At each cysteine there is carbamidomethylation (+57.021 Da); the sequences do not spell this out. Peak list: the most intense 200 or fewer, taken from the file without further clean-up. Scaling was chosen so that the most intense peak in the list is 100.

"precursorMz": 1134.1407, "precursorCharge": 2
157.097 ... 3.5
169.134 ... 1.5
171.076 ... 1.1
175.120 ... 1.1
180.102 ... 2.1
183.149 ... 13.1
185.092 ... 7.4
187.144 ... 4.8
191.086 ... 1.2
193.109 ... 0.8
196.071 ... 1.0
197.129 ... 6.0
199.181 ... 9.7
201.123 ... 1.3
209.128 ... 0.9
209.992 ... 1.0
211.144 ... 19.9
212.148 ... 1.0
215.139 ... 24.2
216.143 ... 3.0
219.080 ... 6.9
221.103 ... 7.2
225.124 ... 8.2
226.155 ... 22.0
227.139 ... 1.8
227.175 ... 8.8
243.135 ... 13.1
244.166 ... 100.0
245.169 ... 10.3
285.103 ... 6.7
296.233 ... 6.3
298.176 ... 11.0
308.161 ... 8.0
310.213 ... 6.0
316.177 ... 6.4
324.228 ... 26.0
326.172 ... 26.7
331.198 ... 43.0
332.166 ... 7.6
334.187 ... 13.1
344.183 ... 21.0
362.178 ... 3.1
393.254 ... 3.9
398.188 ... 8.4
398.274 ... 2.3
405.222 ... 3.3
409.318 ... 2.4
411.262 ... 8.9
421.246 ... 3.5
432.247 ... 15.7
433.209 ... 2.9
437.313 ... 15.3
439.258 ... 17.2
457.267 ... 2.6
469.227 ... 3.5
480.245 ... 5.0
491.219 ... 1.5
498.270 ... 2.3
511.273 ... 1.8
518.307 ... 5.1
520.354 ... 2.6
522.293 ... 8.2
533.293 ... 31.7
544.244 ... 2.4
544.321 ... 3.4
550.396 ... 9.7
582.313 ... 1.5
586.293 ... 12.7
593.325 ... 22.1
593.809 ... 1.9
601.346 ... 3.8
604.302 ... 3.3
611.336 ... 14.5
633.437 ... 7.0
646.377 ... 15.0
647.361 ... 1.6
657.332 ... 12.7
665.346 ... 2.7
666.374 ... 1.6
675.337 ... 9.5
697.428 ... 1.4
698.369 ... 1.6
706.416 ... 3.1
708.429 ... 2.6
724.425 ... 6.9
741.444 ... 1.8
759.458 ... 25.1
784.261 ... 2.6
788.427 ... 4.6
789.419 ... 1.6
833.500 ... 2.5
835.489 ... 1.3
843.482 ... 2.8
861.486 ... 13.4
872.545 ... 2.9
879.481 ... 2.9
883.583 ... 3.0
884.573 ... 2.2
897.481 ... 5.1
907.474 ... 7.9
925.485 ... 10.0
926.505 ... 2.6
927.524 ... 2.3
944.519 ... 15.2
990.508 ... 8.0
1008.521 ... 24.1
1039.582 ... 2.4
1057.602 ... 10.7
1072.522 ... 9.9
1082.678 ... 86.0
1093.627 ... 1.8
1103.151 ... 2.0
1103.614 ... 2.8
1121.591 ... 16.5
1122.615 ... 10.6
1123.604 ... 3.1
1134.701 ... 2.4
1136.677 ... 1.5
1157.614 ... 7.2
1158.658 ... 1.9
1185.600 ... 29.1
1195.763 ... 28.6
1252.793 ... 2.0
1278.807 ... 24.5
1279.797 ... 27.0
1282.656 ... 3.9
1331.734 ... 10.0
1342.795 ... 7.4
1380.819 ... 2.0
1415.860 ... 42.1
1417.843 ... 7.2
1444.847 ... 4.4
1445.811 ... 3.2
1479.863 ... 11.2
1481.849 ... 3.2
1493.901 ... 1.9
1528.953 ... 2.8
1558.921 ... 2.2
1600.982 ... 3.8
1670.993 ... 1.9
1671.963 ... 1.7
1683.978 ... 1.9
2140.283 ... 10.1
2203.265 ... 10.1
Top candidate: ELTLM(ox)ALHM(ox)IPLILLTTSPK (0.99)
Formula: C103H179N23O29S2
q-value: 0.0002
Precursor neutral mass: 2266.267 Da
Order not shown by the fragments: E1-L2, P19-K20
Peak labels: y2 244.166; y3 331.198; y4 432.247; y5 533.293; y6 646.377; y7 759.458; y8 872.545; y10 1082.678; y11 1195.763; y12 1342.795; y13 1479.863; b2 243.135; b3 344.183; b4 457.267; b5 604.302; b6 675.337; b7 788.427; b8 925.485; b9 1072.522; b10 1185.600; b11 1282.656; b12++ 698.369; y2-H2O 226.155; y2-NH3 227.139; y7-H2O 741.444; y12-CH4SO 1278.807; y13-CH4SO 1415.860; y14-CH4SO 1528.953; b2-H2O 225.124; b3-H2O 326.172; b4-H2O 439.258; b5-H2O 586.293; b6-H2O 657.332; b7-CH4SO 724.425; b8-CH4SO 861.486; b8-H2O 907.474; b9-CH4SO 1008.521; b12-CH4SO 1331.734; b15-CH4SO 1670.993; a2 215.139; a8 897.481; a10 1157.614; internal SP-CO 157.097; internal IP-CO 183.149; internal SP 185.092; internal M(ox)A-CO 191.086; internal LI-CO 199.181; internal IP 211.144; internal M(ox)A 219.080; internal LI 227.175; internal HM(ox) 285.103; internal IPL 324.228; internal LM(ox)A 332.166; internal TLM(ox) 362.178; internal LHM(ox) 398.188; internal TLM(ox)A 433.209; internal IPLI 437.313; internal M(ox)ALH 469.227; internal LHM(ox)I 511.273; internal PLILL 550.396; internal IP 13C 212.148; a2 13C 216.143; y2 13C 245.169

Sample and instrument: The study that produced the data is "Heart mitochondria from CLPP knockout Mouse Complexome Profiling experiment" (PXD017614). The sample material stems from Mus musculus. Sample conditions: material: heart mitochondria; extract: digitonin, BN-PAGE gel slices. The enzyme used for digestion was trypsin. Instrument = Q Exactive. Fragment m/z values are singly charged equivalents where a charge could be assigned, and as recorded otherwise.